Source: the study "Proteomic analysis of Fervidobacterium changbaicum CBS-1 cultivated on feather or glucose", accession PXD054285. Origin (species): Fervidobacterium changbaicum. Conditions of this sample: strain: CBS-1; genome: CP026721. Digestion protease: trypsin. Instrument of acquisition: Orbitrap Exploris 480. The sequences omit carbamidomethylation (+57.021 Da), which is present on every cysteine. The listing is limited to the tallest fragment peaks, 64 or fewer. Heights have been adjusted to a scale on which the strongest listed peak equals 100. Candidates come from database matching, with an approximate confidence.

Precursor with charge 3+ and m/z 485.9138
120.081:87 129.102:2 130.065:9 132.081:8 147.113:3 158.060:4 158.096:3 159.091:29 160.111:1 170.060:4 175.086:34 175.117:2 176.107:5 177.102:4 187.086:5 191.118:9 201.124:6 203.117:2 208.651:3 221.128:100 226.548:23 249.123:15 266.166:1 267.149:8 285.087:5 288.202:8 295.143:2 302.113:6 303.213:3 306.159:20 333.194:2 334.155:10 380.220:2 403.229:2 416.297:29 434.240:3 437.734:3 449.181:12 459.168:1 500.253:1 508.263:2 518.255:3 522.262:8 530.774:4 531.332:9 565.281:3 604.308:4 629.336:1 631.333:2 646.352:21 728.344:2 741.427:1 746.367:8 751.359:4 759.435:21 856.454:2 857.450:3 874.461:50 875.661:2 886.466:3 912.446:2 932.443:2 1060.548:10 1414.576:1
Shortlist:
1) TFFWDIDDIRK	99%
Formula: C69H98N16O19; Theoretical neutral mass: 1454.7194 Da; Precursor mass error: +0.1 ppm; Explained intensity: 71%; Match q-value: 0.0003; Protein: Glutamate dehydrogenase (CBS1_04315, A0ABX5QRC7); Specificity: one end was not made by the enzyme; Residues the ladder does not order: T1-F2
Peak labels: 120.081 [Imm-F], 129.102 [y1-H2O], 147.113 [y1], 159.091 [Imm-W], 208.651 [y3 2+], 221.128 [a2], 249.123 [b2], 266.166 [y4 2+], 267.149 [internal FF-CO], 295.143 [internal FF], 302.113 [internal WD], 303.213 [y2], 306.159 [internal FW-CO], 334.155 [internal FW], 380.220 [y6 2+], 416.297 [y3], 437.734 [y7 2+], 449.181 [internal FWD], 459.168 [internal DIDD], 522.262 [y8-NH3 2+], 530.774 [y8 2+], 604.308 [y9 2+], 646.352 [y5], 741.427 [y6-H2O], 759.435 [y6], 856.454 [y7-H2O], 874.461 [y7], 1060.548 [y8]